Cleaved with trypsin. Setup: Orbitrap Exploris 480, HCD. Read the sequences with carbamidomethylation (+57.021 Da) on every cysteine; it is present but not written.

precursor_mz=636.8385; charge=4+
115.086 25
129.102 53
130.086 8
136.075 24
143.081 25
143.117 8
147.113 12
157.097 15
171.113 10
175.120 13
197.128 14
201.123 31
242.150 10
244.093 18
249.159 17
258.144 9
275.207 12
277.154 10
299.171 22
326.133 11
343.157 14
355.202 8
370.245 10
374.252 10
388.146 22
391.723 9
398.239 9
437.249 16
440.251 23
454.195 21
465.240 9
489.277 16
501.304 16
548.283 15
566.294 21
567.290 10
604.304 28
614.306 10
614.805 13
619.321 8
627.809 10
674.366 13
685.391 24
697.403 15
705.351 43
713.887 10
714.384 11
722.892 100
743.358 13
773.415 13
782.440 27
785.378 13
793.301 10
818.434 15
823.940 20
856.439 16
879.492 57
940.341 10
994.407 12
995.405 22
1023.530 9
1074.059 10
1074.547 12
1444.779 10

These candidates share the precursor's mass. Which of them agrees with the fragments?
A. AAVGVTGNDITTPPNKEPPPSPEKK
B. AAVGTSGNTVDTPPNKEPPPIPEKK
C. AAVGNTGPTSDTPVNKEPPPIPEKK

Option A. The b and y ion matches total 20 for A, 6 for B and 6 for C.

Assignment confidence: confident
Peak assignments: {"y(13)²⁺": 722.892, "y(8)": 879.492, "y(1)-H2O": 129.102, "int VT": 201.123, "y(7)": 782.440, "b(2)": 143.081, "a(2)": 115.086, "y(6)": 685.391, "y(8)²⁺": 440.251, "b(4)": 299.171, "int TGND": 388.146, "int PPNKE": 566.294, "y(15)²⁺": 823.940, "y(4)": 501.304, "int PPNK": 437.249, "int VG": 157.097, "b(9)": 785.378, "y(12)²⁺": 674.366, "y(14)²⁺": 773.415, "y(1)": 147.113, "y(2)": 275.207, "y(13)-NH3²⁺": 714.384, "b(3)": 242.150, "a(5)": 370.245, "int AV": 171.113, "y(13)": 1444.779, "y(20)²⁺": 1074.059, "y(13)-H2O²⁺": 713.887, "y(7)²⁺": 391.723, "int KE": 258.144, "b(5)": 398.239, "y(19)²⁺": 1023.530, "int AV-CO": 143.117, "y(1)-NH3": 130.086}